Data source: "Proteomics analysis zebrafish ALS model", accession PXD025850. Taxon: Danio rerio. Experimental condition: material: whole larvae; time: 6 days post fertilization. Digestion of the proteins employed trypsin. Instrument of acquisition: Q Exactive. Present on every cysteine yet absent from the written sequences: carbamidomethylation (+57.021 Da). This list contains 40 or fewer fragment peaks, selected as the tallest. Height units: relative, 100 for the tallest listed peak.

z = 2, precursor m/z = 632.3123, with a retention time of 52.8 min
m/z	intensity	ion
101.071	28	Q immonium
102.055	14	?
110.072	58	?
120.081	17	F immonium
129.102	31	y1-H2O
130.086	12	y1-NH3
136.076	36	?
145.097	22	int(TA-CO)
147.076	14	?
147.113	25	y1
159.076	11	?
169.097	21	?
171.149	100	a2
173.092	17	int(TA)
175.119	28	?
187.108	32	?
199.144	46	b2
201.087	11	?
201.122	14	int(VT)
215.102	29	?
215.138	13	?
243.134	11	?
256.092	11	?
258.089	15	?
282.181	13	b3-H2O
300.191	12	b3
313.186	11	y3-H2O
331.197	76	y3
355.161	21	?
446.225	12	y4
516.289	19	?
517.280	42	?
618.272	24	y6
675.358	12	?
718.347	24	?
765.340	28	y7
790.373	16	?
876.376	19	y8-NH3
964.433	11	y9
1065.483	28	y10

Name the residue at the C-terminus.
K = lysine.

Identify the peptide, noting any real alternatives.
1) VVTAQFGDDPSK (confidence 99%)

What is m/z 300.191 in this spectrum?
The peak at m/z 300.191 is the ion b3, which here means the first 3 residues (VVT), charge 1+.

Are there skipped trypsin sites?
None.

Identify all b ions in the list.
b2 and b3.